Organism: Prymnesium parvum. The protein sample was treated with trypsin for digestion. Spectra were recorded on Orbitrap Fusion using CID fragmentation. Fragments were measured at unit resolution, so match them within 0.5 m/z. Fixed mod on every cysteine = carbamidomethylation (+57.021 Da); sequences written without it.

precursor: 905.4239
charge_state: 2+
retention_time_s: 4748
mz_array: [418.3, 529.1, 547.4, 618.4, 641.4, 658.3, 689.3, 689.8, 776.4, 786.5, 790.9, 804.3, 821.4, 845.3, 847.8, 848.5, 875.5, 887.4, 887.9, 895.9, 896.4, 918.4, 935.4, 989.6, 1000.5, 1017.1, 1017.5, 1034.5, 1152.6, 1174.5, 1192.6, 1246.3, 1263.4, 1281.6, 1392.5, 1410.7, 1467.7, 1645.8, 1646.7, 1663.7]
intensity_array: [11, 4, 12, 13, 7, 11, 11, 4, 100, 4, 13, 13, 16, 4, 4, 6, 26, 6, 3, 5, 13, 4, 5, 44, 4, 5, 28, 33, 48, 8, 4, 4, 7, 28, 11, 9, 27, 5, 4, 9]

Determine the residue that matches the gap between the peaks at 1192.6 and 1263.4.
Delta = 70.8; match: alanine (A) (residue mass 71.0).

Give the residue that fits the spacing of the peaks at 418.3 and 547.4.
Delta = 129.1; match: glutamate (E) (residue mass 129.0).

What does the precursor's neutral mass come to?
By the relation M = (m/z − 1.00728) × 2, M is 1808.833 Da.

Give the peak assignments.
418.3 is y4, 547.4 is y5, 618.4 is y6, 689.3 is y7, 776.4 is y8, 875.5 is y9, 989.6 is y10, 1152.6 is y11, 1281.6 is y12, 1410.7 is y13, 1467.7 is y14, 790.9 is y15^2+, 847.8 is y16^2+, 658.3 is b6, 821.4 is b7, 935.4 is b8, 1034.5 is b9, 1192.6 is b11, 1263.4 is b12, 1392.5 is b13, 1663.7 is b16, 804.3 is b7-NH3, 918.4 is b8-NH3, 1017.5 is b9-NH3, 1174.5 is b11-H2O, 1645.8 is b16-H2O, 896.4 is parent-H2O^2+

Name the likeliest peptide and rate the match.
DNLGEEYNVSAAETAVK
Estimated confidence: 0.99

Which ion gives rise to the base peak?
m/z 776.4 is assigned as y8, that is, the last 8 residues (SAAETAVK), charge 1+.

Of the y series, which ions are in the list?
y4, y5, y6, y7, y8, y9, y10, y11, y12, y13, y14, y15 and y16.

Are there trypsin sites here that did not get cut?
None were missed.